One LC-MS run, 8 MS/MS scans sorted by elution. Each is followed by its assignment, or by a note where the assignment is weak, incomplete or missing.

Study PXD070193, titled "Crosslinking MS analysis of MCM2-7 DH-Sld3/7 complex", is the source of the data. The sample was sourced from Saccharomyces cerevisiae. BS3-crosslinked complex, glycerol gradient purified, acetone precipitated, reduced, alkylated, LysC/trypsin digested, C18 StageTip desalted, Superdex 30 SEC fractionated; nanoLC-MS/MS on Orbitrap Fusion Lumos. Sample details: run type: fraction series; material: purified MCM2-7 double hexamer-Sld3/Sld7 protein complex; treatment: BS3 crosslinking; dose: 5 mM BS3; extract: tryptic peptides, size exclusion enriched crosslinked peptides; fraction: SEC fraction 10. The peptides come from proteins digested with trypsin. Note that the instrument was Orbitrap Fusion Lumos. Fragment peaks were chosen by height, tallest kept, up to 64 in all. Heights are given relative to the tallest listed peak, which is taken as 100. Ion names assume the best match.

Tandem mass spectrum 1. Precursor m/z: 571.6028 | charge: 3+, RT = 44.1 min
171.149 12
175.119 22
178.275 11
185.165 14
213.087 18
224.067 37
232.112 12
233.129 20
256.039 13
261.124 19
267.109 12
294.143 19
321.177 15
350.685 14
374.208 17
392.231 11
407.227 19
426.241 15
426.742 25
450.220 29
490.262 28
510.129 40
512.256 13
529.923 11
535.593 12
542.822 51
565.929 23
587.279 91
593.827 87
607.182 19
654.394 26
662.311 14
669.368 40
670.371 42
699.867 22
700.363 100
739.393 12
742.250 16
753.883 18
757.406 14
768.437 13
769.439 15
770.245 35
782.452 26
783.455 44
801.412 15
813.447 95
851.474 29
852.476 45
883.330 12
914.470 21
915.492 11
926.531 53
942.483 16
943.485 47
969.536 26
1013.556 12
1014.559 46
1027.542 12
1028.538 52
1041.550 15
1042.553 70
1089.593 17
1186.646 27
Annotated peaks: [(213.087, "int(PD)"), (233.129, "int(PY-CO)"), (261.124, "int(PY)"), (267.109, "int(HE)"), (294.143, "y5 2+"), (321.177, "y3"), (350.685, "y6 2+"), (374.208, "int(PYI)"), (407.227, "y7 2+"), (450.220, "y4"), (510.129, "b5-NH3"), (565.929, "precursor-NH3 3+"), (587.279, "y5"), (593.827, "y10 2+"), (607.182, "b6-NH3"), (699.867, "y12 2+"), (700.363, "y6"), (770.245, "b7-NH3"), (813.447, "y7"), (883.330, "b8-NH3"), (926.531, "y8"), (1089.593, "y9"), (1186.646, "y10")]
Likeliest peptide: N[Ammonia-loss]C[Carbamidomethyl]GPDPYIIIHESSK [likely]
Observed mass: 1711.787 Da

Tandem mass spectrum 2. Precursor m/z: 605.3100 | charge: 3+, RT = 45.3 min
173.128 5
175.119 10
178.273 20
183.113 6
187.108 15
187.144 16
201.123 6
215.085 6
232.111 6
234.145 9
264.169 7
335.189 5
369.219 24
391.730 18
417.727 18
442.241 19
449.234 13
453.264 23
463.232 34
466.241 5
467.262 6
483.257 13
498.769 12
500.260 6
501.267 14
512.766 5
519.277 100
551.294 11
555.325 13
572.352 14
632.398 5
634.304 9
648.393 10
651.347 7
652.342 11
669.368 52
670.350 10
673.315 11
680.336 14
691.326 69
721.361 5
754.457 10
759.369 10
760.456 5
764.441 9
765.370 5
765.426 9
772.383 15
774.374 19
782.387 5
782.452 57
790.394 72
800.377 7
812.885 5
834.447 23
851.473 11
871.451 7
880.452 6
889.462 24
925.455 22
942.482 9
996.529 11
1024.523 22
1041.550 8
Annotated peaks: nothing assigned
Likeliest peptide: no reliable match
Observed mass: 1812.908 Da

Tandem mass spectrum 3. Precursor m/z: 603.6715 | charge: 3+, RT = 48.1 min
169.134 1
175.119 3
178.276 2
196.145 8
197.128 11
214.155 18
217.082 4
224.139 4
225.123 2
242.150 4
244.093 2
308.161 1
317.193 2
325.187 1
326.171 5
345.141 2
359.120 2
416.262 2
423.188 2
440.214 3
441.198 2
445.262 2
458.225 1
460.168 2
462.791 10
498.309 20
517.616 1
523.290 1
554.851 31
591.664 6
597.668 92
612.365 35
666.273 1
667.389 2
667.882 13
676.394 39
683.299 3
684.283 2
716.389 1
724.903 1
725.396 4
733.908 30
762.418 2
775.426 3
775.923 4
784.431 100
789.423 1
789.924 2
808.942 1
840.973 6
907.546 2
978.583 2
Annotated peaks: [(175.119, "y1"), (214.155, "a2"), (217.082, "int(TD)"), (224.139, "b2-H2O"), (225.123, "b2-NH3"), (242.150, "b2"), (244.093, "int(DQ)"), (317.193, "y3"), (325.187, "b3-H2O"), (326.171, "b3-NH3"), (345.141, "int(TDQ)"), (359.120, "int(DQD)"), (416.262, "y4"), (440.214, "b4-H2O"), (441.198, "b4-NH3"), (458.225, "b4"), (460.168, "int(TDQD)"), (462.791, "y8 2+"), (498.309, "y9 2+"), (523.290, "y14 3+"), (554.851, "y10 2+"), (597.668, "precursor-H2O 3+"), (612.365, "y11 2+"), (667.389, "y12-H2O 2+"), (667.882, "y12-NH3 2+"), (676.394, "y12 2+"), (683.299, "b6-H2O"), (684.283, "b6-NH3"), (724.903, "y13-H2O 2+"), (725.396, "y13-NH3 2+"), (733.908, "y13 2+"), (775.426, "y14-H2O 2+"), (775.923, "y14-NH3 2+"), (784.431, "y14 2+"), (808.942, "b15-H2O 2+"), (840.973, "y15 2+"), (907.546, "y8-NH3"), (978.583, "y9-NH3")]
Likeliest peptide: QITDQDLAKIRE[Dehydrated]VAAR [likely]
Observed mass: 1807.993 Da

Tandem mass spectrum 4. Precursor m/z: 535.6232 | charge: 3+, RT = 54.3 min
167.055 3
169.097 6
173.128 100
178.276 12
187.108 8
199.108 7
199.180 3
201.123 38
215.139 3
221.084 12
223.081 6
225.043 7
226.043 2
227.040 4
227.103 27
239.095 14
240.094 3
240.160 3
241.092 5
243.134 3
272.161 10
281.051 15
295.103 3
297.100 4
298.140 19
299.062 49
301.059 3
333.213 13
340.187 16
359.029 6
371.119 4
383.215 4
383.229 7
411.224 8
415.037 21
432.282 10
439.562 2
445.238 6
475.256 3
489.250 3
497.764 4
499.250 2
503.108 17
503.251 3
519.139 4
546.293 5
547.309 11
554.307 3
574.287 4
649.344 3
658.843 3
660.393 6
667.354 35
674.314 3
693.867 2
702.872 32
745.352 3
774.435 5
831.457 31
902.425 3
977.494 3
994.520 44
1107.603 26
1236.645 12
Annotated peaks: [(169.097, "int(AP)"), (173.128, "a2"), (199.108, "int(PE-CO)"), (201.123, "b2"), (215.139, "int(EI-CO)"), (227.103, "int(PE)"), (243.134, "int(EI)"), (272.161, "b3"), (298.140, "int(APE)"), (333.213, "y2"), (340.187, "int(PEI)"), (411.224, "int(IAPE)"), (432.282, "y3"), (445.238, "y11 3+"), (489.250, "y8-NH3 2+"), (497.764, "y8 2+"), (503.251, "int(PEIY)"), (547.309, "y4"), (554.307, "y9 2+"), (658.843, "y11-NH3 2+"), (660.393, "y5"), (667.354, "y11 2+"), (674.314, "int(PEIYGN)"), (693.867, "y12-H2O 2+"), (702.872, "y12 2+"), (774.435, "y6"), (831.457, "y7"), (977.494, "y8-NH3"), (994.520, "y8"), (1107.603, "y9"), (1236.645, "y10")]
Likeliest peptide: SIAPEIYGNLDVK[Carboxymethyl]K [likely]; alternatively SIAPEIYGNLDVKK[Carboxymethyl] [unlikely]
The fragments leave the site open.
Observed mass: 1603.848 Da

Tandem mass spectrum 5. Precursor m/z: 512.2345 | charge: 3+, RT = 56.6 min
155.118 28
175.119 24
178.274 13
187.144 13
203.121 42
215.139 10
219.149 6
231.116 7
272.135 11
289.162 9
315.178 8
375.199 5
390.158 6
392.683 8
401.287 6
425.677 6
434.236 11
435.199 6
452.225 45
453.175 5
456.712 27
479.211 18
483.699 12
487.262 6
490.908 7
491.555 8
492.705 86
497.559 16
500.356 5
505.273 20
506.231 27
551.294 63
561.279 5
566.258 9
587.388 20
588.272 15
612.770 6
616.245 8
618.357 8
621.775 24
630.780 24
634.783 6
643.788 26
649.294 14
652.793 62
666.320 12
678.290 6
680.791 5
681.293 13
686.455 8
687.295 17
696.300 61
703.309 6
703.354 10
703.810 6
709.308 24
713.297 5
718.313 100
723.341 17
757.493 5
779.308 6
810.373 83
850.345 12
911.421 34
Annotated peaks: nothing assigned
Likeliest peptide: no reliable match
Observed mass: 1533.682 Da

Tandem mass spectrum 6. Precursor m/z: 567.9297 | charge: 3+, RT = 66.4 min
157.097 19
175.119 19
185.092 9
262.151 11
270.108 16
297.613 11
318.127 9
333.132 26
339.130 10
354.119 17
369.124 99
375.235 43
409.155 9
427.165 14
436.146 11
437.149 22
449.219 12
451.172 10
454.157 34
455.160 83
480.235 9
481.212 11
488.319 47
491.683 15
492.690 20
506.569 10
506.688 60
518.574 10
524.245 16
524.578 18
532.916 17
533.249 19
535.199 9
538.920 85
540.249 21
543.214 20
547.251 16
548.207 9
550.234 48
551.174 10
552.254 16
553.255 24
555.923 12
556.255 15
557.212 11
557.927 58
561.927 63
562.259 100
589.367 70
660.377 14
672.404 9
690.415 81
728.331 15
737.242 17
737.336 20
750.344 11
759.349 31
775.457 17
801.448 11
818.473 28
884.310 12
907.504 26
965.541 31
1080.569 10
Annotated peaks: [(157.097, "a2"), (175.119, "y1"), (185.092, "b2"), (262.151, "y2"), (375.235, "y3"), (488.319, "y4"), (506.569, "y13 3+"), (538.920, "y14 3+"), (561.927, "precursor-H2O 3+"), (562.259, "precursor-NH3 3+"), (589.367, "y5"), (672.404, "y6-H2O"), (690.415, "y6"), (737.242, "b7"), (750.344, "y13-H2O 2+"), (759.349, "y13 2+"), (801.448, "y7-NH3"), (818.473, "y7"), (884.310, "b8"), (965.541, "y8"), (1080.569, "y9")]
Likeliest peptide: SPGDNIDFQTTILSR + a calcium ion in place of two protons (+37.947 Da) (site open) [probable]
Source protein: Minichromosome maintenance protein 5 (MCM5, P29496); Position in protein: 535-549; Observed mass: 1700.767 Da

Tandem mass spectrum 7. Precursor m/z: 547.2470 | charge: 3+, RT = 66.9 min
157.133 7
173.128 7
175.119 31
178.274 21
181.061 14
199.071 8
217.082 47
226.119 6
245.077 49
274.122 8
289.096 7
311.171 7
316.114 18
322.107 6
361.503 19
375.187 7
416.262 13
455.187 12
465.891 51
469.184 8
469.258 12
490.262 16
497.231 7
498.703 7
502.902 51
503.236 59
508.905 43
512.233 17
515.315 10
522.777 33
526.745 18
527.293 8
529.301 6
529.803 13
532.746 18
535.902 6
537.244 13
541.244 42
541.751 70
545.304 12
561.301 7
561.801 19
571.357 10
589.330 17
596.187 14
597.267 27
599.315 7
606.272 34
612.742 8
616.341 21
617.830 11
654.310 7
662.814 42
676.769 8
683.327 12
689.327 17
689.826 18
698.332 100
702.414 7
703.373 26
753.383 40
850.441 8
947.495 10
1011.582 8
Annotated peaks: [(175.119, "y1"), (217.082, "a2"), (245.077, "b2"), (316.114, "b3"), (416.262, "y3"), (465.891, "y12 3+"), (508.905, "y13 3+"), (522.777, "y9 2+"), (527.293, "y4-H2O"), (541.244, "precursor-H2O 3+"), (545.304, "y4"), (596.187, "b5"), (597.267, "y10-H2O 2+"), (599.315, "y5-NH3"), (606.272, "y10 2+"), (616.341, "y5"), (662.814, "y11 2+"), (689.327, "y12-H2O 2+"), (689.826, "y12-NH3 2+"), (698.332, "y12 2+"), (703.373, "y6"), (850.441, "y7"), (947.495, "y8")]
Likeliest peptide: DEAIEPPFSAEQLR plus a calcium ion in place of two protons (+37.947 Da), site not determined [probable]
Source protein: DNA replication licensing factor MCM6 (MCM6, P53091); Position in protein: 739-752; Observed mass: 1638.719 Da

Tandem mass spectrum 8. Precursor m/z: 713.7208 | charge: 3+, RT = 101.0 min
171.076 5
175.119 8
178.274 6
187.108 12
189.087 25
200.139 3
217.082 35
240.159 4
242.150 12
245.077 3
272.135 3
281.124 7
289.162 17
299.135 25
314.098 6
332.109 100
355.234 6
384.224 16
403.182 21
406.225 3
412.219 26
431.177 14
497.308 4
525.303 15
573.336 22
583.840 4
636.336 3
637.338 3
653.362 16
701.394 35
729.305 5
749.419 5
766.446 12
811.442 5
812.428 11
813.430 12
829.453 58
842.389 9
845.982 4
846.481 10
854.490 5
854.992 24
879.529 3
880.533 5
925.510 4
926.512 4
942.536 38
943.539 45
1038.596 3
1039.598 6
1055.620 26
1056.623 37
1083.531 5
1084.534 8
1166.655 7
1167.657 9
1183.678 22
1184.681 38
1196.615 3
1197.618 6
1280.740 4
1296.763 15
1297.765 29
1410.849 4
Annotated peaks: [(175.119, "y1"), (189.087, "a2"), (217.082, "b2"), (242.150, "int(LQ)"), (245.077, "int(ED)"), (272.135, "int(NR[Deamidated])"), (281.124, "int(PSN-H2O)"), (299.135, "int(PSN)"), (314.098, "b3-H2O"), (332.109, "b3"), (355.234, "int(ILQ)"), (403.182, "a4"), (412.219, "int(PSNI)"), (431.177, "b4"), (525.303, "int(PSNIL)"), (653.362, "int(PSNILQ)"), (729.305, "b7"), (813.430, "y6-NH3"), (842.389, "b8"), (845.982, "y14-H2O 2+"), (846.481, "y14-NH3 2+"), (854.992, "y14 2+"), (926.512, "y7-NH3"), (943.539, "y7"), (1039.598, "y8-NH3"), (1056.623, "y8"), (1083.531, "b10"), (1167.657, "y9-NH3"), (1184.681, "y9"), (1196.615, "b11"), (1280.740, "y10-NH3"), (1297.765, "y10"), (1410.849, "y11")]
Likeliest peptide: SEDVPSNILQLLQQKNR[Deamidated]R [probable]
Calculated monoisotopic mass: 2138.1444 Da; Error: -1.8 ppm; Source protein: DNA replication regulator SLD3 (SLD3, P53135); Position in protein: 29-46; Observed mass: 2138.141 Da